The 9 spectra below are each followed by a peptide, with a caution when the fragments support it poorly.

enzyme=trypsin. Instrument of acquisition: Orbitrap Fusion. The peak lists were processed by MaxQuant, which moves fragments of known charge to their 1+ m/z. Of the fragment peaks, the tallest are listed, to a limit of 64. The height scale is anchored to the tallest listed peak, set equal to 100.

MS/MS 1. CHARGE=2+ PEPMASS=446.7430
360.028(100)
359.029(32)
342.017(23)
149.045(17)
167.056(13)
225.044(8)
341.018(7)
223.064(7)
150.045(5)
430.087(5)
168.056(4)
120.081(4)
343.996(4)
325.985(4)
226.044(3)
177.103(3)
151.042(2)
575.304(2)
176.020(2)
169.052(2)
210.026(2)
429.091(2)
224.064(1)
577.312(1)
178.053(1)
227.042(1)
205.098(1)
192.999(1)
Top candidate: GFIALDEK (probable)
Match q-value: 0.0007
Measured neutral mass: 891.471 Da
Matched peaks: 575.304: y5, 205.098: b2, 177.103: a2, 120.081: F immonium

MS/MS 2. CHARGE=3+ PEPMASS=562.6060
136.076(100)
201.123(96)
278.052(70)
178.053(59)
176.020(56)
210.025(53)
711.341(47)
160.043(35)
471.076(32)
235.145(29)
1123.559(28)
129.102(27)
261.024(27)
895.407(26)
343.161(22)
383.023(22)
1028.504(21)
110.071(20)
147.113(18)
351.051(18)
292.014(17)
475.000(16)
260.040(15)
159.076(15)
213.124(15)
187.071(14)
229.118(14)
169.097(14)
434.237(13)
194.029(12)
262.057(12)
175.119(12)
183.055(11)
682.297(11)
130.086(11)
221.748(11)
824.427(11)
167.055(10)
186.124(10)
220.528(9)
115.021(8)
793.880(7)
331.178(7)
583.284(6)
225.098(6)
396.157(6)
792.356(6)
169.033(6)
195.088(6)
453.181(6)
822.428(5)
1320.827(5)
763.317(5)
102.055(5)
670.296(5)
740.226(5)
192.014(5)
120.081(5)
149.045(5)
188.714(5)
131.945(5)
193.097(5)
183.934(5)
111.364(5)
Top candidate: VYGNSHGFIGGYASTR (probable)
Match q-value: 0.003
Measured neutral mass: 1684.796 Da
Matched peaks: 175.119: y1, 434.237: y4, 711.341: y7, 824.427: y8, 1028.504: y10, 583.284: y11 2+, 793.880: y15 2+, 235.145: a2, 110.071: H immonium, 120.081: F immonium, 136.076: Y immonium

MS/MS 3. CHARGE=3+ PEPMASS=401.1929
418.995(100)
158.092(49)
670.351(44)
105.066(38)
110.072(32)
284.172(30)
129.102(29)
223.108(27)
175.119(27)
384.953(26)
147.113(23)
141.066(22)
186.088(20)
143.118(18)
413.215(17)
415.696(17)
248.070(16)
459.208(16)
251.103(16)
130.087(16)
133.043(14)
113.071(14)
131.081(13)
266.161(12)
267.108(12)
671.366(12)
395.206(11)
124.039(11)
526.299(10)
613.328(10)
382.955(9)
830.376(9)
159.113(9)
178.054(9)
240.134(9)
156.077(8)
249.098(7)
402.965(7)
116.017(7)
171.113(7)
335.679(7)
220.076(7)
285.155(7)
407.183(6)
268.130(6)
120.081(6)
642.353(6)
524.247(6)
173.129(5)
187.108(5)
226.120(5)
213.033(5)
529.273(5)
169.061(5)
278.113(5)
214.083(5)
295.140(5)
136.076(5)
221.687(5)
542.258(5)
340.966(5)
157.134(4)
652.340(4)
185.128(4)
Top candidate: NAVSC[+57.0215]GSIEHK (confident)
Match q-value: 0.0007
Measured neutral mass: 1200.557 Da
Matched peaks: 147.113: y1, 284.172: y2, 413.215: y3, 526.299: y4, 613.328: y5, 670.351: y6, 335.679: y6 2+, 830.376: y7, 415.696: y7 2+, 459.208: y8 2+, 186.088: b2, 285.155: b3, 129.102: y1-H2O, 130.087: y1-NH3, 266.161: y2-H2O, 395.206: y3-H2O, 652.340: y6-H2O, 407.183: y7-NH3 2+, 169.061: b2-NH3, 268.130: b3-NH3, 158.092: a2, 110.072: H immonium, 133.043: C(cam) immonium

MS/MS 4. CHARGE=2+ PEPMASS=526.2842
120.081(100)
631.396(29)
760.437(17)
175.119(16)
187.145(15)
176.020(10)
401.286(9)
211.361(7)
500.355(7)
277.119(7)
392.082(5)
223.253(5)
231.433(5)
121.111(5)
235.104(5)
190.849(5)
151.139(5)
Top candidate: SGFEMVLLR (confident)
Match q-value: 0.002
Measured neutral mass: 1050.554 Da
Matched peaks: 175.119: y1, 401.286: y3, 500.355: y4, 631.396: y5, 760.437: y6, 277.119: internal FE, 120.081: F immonium

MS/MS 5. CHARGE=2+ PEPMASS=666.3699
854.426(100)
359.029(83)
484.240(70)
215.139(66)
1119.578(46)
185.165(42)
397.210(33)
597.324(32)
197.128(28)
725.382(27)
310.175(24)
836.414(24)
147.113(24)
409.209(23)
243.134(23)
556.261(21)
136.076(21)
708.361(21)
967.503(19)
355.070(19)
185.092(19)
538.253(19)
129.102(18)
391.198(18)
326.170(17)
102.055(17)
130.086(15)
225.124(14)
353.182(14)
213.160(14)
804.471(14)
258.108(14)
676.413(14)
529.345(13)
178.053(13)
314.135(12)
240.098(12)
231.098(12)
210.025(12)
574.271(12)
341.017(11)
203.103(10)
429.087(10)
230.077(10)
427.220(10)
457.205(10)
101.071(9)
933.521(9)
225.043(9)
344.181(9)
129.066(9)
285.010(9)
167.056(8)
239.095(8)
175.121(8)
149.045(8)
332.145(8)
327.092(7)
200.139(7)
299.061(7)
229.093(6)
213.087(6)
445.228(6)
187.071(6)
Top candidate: VLGEEQFAALVR (probable)
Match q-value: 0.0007
Measured neutral mass: 1330.725 Da
Matched peaks: 175.121: y1, 529.345: y5, 676.413: y6, 804.471: y7, 933.521: y8, 1119.578: y10, 213.160: b2, 185.165: a2, 101.071: Q immonium, 102.055: E immonium

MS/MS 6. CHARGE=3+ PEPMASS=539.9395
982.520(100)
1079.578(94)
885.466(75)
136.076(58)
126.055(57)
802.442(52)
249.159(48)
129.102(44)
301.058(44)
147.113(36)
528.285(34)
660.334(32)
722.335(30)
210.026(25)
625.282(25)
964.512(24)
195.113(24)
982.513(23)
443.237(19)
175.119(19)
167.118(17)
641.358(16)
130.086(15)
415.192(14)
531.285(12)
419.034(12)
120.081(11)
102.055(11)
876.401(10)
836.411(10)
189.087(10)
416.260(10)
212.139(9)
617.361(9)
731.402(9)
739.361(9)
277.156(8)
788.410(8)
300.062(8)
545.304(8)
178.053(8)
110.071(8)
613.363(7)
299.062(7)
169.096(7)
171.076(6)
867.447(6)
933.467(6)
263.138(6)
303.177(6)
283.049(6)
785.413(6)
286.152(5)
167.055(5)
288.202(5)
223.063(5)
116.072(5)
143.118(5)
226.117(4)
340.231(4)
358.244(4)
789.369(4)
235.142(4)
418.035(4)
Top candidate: REELLTSEDELQR (probable)
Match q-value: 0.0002
Measured neutral mass: 1616.797 Da
Matched peaks: 175.119: y1, 303.177: y2, 416.260: y3, 545.304: y4, 660.334: y5, 789.369: y6, 876.401: y7, 286.152: b2, 415.192: b3, 528.285: b4, 641.358: b5, 613.363: a5, 102.055: E immonium

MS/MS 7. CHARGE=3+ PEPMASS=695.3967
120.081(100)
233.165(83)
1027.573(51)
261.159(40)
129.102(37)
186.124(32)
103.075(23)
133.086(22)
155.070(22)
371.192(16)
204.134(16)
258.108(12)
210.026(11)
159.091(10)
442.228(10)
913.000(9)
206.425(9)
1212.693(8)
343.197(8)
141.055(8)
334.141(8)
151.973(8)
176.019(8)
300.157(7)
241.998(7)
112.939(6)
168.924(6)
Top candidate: LFADAIAAVGKPDIAINTVGK (possible)
Measured neutral mass: 2083.168 Da
Matched peaks: 204.134: y2, 1027.573: y10, 1212.693: y12, 261.159: b2, 129.102: y1-H2O, 186.124: y2-H2O, 343.197: y7-NH3 2+, 233.165: a2, 258.108: internal ADA, 300.157: internal DAI, 334.141: internal FAD, 371.192: internal ADAI, 120.081: F immonium

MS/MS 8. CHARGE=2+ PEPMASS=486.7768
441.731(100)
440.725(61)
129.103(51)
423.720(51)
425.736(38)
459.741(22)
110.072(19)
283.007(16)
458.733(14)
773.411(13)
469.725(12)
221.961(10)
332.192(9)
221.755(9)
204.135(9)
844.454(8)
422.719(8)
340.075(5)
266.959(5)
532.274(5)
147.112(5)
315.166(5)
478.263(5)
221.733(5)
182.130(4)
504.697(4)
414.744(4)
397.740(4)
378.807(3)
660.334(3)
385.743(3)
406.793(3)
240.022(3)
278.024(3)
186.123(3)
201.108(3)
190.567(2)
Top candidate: KALQAEQGK (probable)
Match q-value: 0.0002
Measured neutral mass: 971.539 Da
Matched peaks: 147.112: y1, 204.135: y2, 332.192: y3, 532.274: y5, 660.334: y6, 773.411: y7, 844.454: y8, 129.103: y1-H2O, 186.123: y2-H2O, 315.166: y3-NH3, 182.130: b2-H2O, 478.263: parent-NH3 2+

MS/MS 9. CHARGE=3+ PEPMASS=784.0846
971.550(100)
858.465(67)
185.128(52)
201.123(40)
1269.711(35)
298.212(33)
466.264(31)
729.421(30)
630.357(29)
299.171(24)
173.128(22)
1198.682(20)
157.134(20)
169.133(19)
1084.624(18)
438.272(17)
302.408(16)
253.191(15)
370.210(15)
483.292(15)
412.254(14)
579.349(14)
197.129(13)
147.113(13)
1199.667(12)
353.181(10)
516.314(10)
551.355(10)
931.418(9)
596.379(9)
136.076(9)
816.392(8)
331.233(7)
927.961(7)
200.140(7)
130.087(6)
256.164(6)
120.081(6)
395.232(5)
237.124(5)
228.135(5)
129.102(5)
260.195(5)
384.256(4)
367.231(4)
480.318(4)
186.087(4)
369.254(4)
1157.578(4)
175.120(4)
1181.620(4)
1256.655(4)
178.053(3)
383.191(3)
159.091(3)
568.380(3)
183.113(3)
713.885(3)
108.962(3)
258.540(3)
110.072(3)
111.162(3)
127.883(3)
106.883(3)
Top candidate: SLVPVADQNGIVLLDHDEFIR (probable)
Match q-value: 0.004
Measured neutral mass: 2349.232 Da
Matched peaks: 175.120: y1, 816.392: y6, 931.418: y7, 1157.578: y9, 1256.655: y10, 713.885: y12 2+, 927.961: y16 2+, 201.123: b2, 183.113: b2-H2O, 173.128: a2, 110.072: H immonium, 120.081: F immonium